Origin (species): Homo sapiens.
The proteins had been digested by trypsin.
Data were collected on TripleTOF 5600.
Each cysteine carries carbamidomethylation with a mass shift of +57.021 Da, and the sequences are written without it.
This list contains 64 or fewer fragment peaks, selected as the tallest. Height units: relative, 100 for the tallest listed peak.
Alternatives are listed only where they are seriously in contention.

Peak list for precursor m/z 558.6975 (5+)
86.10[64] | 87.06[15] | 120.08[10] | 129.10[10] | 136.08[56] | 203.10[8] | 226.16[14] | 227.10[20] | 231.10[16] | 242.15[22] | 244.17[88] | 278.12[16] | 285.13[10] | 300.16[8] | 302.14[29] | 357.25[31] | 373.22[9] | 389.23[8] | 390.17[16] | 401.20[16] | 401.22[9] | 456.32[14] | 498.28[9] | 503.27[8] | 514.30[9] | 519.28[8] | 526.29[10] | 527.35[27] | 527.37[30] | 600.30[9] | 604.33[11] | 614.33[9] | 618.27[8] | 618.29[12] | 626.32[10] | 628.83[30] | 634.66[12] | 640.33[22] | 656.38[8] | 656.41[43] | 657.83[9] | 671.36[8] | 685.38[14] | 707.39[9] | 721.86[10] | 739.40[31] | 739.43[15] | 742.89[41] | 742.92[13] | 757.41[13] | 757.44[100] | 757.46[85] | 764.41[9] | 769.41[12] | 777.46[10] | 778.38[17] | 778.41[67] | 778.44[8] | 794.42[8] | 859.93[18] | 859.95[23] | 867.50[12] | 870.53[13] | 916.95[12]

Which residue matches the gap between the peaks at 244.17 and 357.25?
The gap amounts to 113.08; the matching residue is leucine or isoleucine (L/I) at residue mass 113.08.

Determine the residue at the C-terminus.
Residue: lysine (K).

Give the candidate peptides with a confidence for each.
{"IQFHNVKPEYLDAYNSLTEAVLPK": 0.99}

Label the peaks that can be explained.
86.10 (immonium L/I); 120.08 (immonium F); 129.10 (y1-H2O); 136.08 (immonium Y); 203.10 (internal TE-CO); 226.16 (y2-H2O); 231.10 (internal TE); 242.15 (b2); 244.17 (y2); 300.16 (internal LDA); 302.14 (internal TEA); 357.25 (y3); 390.17 (internal PEY); 456.32 (y4); 519.28 (b13 3+); 527.35 (y5); 628.83 (b10 2+); 640.33 (b5); 656.41 (y6); 685.38 (b11 2+); 739.40 (b6); 739.43 (y7-H2O); 742.89 (b12 2+); 757.44 (y7); 769.41 (b13-H2O 2+); 778.41 (b13 2+); 859.93 (b14 2+); 867.50 (b7); 870.53 (y8); 916.95 (b15 2+)

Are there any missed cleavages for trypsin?
None present.

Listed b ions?
b2, b5, b6, b7, b10, b11, b12, b13, b14 and b15.

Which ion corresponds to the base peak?
m/z 757.44 is assigned as y7, that is, the last 7 residues (TEAVLPK), charge 1+.